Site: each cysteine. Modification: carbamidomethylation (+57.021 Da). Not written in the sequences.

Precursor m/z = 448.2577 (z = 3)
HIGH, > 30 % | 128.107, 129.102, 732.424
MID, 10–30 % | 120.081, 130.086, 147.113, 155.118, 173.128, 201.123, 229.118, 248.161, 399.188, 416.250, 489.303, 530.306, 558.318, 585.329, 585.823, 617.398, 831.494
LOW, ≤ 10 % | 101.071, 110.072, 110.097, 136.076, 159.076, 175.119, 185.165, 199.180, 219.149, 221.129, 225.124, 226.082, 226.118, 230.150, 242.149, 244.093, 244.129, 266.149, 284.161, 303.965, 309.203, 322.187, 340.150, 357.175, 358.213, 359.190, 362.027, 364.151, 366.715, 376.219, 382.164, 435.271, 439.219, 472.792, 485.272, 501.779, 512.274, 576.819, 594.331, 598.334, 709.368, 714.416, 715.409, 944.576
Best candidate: [+42.0106]-LQDLVDKLQTK
Chance of being right: 0.85
Modified residues: acetylation on the N-terminus; Elemental formula: C59H103N15O20; Intensity explained: 74%; Source protein: Myosin-4 (Myh4, Q5SX39); Taxon: Mus musculus; Measured neutral mass: 1341.751 Da; Stretches of unproven order: none
Peak assignments:
101.071	Imm-Q
128.107	a1
129.102	y1-H2O
130.086	y1-NH3
147.113	y1
201.123	internal DL-CO
229.118	internal DL
230.150	y2-H2O
242.149	internal LQ
244.093	internal QD
244.129	internal DK
248.161	y2
266.149	b2-H2O
284.161	b2
309.203	y5++
357.175	internal QDL
358.213	y3-H2O
359.190	y3-NH3
366.715	y6++
376.219	y3
382.164	b3-NH3
399.188	b3
416.250	y7++
472.792	y8++
485.272	internal DKLQ
489.303	y4
512.274	b4
530.306	y9++
585.329	y10-H2O++
585.823	y10-NH3++
594.331	y10++
617.398	y5
714.416	y6-H2O
732.424	y6
831.494	y7
944.576	y8

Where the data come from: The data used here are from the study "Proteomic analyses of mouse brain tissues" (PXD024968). Sample species: Mus musculus. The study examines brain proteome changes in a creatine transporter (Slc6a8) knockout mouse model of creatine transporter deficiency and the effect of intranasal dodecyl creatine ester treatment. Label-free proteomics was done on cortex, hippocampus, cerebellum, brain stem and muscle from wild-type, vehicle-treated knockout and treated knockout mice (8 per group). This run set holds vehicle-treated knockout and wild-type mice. Cleaved with trypsin. Instrument used: Q Exactive HF. Fragmentation used: HCD.